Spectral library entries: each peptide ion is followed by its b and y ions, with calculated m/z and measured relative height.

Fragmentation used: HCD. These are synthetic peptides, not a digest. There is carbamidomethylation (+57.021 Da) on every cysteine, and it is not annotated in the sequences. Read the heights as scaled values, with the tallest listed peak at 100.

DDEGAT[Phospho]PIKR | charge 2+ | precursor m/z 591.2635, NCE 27
951.466 | 7% y8
822.423 | 44% y7
765.402 | 16% y6
694.365 | 21% y5
533.750 | 83% y9²⁺
513.351 | 100% y4
488.162 | 12% b5
476.237 | 78% y8²⁺
417.125 | 17% b4
411.715 | 85% y7²⁺
360.104 | 22% b3
303.214 | 16% y2
231.061 | 35% b2
175.119 | 33% y1

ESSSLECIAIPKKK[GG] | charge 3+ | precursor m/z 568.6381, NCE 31
1071.634 | 5% y8
911.604 | 10% y7
798.520 | 32% y6
787.932 | 7% y13²⁺
744.416 | 23% y12²⁺
727.482 | 17% y5
700.900 | 30% y11²⁺
657.384 | 46% y10²⁺
614.398 | 100% y4
600.842 | 78% y9²⁺
536.321 | 34% y8²⁺
517.346 | 2% y3
456.305 | 6% y7²⁺
399.763 | 2% y6²⁺
389.251 | 9% y2
364.245 | 5% y5²⁺
307.703 | 10% y4²⁺
261.156 | 6% y1
217.082 | 6% b2

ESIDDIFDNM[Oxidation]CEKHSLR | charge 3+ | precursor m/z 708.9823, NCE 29
1452.636 | 2% y11
1305.567 | 2% y10
1190.541 | 2% y9
1076.498 | 2% y8
998.449 | 5% y16²⁺
954.933 | 12% y15²⁺
929.462 | 6% y7
898.391 | 66% y14²⁺
840.877 | 38% y13²⁺
783.364 | 29% y12²⁺
769.432 | 3% y6
726.822 | 100% y11²⁺
653.287 | 39% y10²⁺
640.389 | 6% y5
595.774 | 26% y9²⁺
560.220 | 3% b5
538.752 | 4% y8²⁺
512.294 | 18% y4
465.235 | 2% y7²⁺
445.193 | 1% b4
375.235 | 12% y3
288.203 | 3% y2
217.082 | 10% b2
175.119 | 9% y1

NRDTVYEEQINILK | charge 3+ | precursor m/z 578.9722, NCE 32
1149.615 | 9% y9
1135.501 | 7% b9
1007.443 | 9% b8
986.552 | 19% y8
878.400 | 33% b7
857.509 | 33% y7
749.358 | 45% b6
728.466 | 21% y6
600.408 | 28% y5
586.294 | 100% b5
504.225 | 2% b8²⁺
487.324 | 25% y4
487.226 | 34% b4
439.704 | 1% b7²⁺
386.178 | 3% b3
373.281 | 8% y3
271.151 | 4% b2
260.197 | 18% y2
147.113 | 15% y1

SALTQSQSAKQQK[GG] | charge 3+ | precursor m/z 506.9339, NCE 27
1146.586 | 3% y9
1018.528 | 28% y8
931.496 | 5% y7
803.437 | 32% y6
716.405 | 19% y5
680.863 | 83% y11²⁺
645.368 | 12% y4
629.823 | 4% b12²⁺
624.321 | 100% y10²⁺
573.797 | 34% y9²⁺
565.794 | 10% b11²⁺
517.273 | 5% y3
509.767 | 18% y8²⁺
501.267 | 15% b5
466.251 | 6% y7²⁺
389.214 | 8% y2
373.208 | 9% b4
272.160 | 19% b3
261.156 | 27% y1
159.076 | 47% b2
131.081 | 65% y1²⁺